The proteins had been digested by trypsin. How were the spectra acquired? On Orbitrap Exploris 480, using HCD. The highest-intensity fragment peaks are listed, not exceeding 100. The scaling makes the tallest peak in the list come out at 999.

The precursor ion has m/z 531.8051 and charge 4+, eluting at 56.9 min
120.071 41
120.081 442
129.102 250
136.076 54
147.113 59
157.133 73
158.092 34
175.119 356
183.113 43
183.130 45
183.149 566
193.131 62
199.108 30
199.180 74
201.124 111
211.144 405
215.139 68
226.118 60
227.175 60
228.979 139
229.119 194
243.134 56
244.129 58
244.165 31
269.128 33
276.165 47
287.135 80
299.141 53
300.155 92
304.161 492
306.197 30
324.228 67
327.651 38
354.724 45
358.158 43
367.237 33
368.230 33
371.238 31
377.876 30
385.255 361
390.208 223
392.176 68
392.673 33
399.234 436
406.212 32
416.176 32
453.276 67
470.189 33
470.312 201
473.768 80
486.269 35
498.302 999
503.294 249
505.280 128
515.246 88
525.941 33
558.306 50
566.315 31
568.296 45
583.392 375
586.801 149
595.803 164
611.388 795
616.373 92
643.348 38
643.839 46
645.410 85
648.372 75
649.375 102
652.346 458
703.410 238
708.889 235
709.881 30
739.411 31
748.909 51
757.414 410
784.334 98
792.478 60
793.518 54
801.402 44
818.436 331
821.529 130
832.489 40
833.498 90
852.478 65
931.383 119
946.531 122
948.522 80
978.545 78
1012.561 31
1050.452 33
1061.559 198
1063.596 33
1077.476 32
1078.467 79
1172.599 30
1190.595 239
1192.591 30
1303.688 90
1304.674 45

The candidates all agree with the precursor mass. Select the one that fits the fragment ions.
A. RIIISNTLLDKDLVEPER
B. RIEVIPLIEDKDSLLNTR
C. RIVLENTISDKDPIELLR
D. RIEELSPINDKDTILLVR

Answer: B, RIEVIPLIEDKDSLLNTR. Matched b and y ion counts: 3 for A, 23 for B, 5 for C and 2 for D.

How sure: 0.99
Marked peaks: y1-NH3 (158.092) | y1 (175.119) | internal-SL-H2O (183.113) | internal-IP-CO (183.149) | internal-LI-CO (199.180) | internal-SL (201.124) | internal-IP (211.144) | internal-IE-CO (215.139) | internal-LI (227.175) | internal-EV (229.119) | internal-IE (243.134) | internal-DK (244.129) | y2 (276.165) | b5++ (306.197) | internal-IPL (324.228) | b6++ (354.724) | internal-IED (358.158) | a3 (371.238) | y3 (390.208) | b3 (399.234) | a4 (470.312) | y8++ (473.768) | y4-NH3 (486.269) | b4 (498.302) | y4 (503.294) | y13+++ (505.280) | internal-PLIED (568.296) | a5 (583.392) | y10-H2O++ (586.801) | y10++ (595.803) | b5 (611.388) | y5 (616.373) | y11-H2O++ (643.348) | y11-NH3++ (643.839) | y11++ (652.346) | y6 (703.410) | y12++ (708.889) | y13-NH3++ (748.909) | y13++ (757.414) | y7-NH3 (801.402) | y7 (818.436) | b7 (821.529) | y8 (946.531) | y9 (1061.559) | y10-H2O (1172.599) | y10 (1190.595) | y11 (1303.688)